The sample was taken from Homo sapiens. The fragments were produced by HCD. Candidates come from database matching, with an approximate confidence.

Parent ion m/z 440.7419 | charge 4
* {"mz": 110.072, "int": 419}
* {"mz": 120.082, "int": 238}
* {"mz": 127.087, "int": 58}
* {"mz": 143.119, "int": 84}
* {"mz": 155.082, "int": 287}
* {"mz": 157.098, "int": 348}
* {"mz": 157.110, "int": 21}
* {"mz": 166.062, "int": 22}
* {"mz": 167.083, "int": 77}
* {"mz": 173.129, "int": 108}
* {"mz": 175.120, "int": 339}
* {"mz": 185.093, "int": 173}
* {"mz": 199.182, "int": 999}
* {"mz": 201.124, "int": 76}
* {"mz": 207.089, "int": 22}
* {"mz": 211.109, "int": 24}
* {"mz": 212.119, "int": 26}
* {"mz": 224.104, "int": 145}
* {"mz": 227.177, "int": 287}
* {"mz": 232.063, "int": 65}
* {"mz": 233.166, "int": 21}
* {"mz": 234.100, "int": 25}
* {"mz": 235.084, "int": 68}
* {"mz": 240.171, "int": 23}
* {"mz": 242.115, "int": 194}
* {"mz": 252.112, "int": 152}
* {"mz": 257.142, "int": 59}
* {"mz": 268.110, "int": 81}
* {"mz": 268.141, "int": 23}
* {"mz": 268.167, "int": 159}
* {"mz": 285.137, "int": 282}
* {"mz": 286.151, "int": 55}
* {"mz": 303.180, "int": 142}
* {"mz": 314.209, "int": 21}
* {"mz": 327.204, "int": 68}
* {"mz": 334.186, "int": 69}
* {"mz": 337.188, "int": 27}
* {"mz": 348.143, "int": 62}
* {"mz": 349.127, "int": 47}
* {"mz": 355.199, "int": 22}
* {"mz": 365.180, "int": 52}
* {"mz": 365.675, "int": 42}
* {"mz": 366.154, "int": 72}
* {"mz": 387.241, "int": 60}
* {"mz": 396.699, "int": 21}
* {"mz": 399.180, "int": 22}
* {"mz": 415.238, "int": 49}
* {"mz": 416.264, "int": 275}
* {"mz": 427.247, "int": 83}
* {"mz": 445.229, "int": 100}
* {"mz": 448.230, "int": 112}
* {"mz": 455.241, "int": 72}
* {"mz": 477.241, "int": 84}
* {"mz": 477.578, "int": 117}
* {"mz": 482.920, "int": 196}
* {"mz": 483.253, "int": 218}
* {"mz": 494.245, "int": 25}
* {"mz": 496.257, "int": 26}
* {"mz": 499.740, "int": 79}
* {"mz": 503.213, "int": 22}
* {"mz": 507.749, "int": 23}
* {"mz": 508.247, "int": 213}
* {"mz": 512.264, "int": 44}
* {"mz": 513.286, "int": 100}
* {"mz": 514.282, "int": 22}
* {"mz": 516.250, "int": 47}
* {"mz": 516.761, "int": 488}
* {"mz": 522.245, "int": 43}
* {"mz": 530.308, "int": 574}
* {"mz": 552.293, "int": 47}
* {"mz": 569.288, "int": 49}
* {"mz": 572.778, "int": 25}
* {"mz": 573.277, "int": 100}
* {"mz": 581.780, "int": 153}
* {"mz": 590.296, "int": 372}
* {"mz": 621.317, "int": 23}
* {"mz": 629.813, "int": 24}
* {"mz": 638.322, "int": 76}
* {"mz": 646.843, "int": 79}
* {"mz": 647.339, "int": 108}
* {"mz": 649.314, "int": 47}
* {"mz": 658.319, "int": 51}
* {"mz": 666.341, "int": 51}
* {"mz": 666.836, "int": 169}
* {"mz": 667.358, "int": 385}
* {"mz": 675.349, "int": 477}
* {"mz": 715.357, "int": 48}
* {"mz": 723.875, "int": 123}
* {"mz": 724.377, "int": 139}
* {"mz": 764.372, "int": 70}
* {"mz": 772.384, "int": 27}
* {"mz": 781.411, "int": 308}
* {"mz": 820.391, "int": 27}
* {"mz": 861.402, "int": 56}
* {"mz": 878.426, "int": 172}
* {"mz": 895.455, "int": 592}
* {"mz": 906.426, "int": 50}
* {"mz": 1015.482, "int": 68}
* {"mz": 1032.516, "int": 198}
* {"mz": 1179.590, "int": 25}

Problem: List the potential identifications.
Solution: LLSPGLFHNNHNLQR [99%]

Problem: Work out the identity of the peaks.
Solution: 175.120 (y1) | 303.180 (y2) | 416.264 (y3) | 530.308 (y4) | 334.186 (y5^2) | 781.411 (y6) | 895.455 (y7) | 448.230 (y7^2) | 1032.516 (y8) | 516.761 (y8^2) | 1179.590 (y9) | 590.296 (y9^2) | 646.843 (y10^2) | 675.349 (y11^2) | 723.875 (y12^2) | 482.920 (y12^3) | 227.177 (b2) | 314.209 (b3) | 157.110 (y1-H2O) | 286.151 (y2-NH3) | 513.286 (y4-NH3) | 257.142 (y4-NH3^2) | 878.426 (y7-NH3) | 1015.482 (y8-NH3) | 508.247 (y8-NH3^2) | 581.780 (y9-NH3^2) | 638.322 (y10-NH3^2) | 666.836 (y11-NH3^2) | 715.357 (y12-NH3^2) | 199.182 (a2) | 127.087 (int PG-CO) | 155.082 (int PG) | 157.098 (int SP-CO) | 167.083 (int SP-H2O) | 173.129 (int LS-CO) | 185.093 (int SP) | 201.124 (int LS) | 224.104 (int SPG-H2O) | 242.115 (int SPG) | 252.112 (int HN) | 268.167 (int PGL) | 285.137 (int FH) | 355.199 (int LSPG) | 366.154 (int HNN) | 399.180 (int FHN) | 415.238 (int PGLF) | 455.241 (int GLFH) | 503.213 (int HNNH) | 512.264 (int LFHN) | 552.293 (int PGLFH) | 666.341 (int PGLFHN) | 110.072 (Imm-H) | 120.082 (Imm-F) | 483.253 (y12^3+i) | 647.339 (y10^2+i) | 724.377 (y12^2+i)

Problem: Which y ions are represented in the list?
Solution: y1, y2, y3, y4, y5, y6, y7, y8, y9, y10, y11 and y12.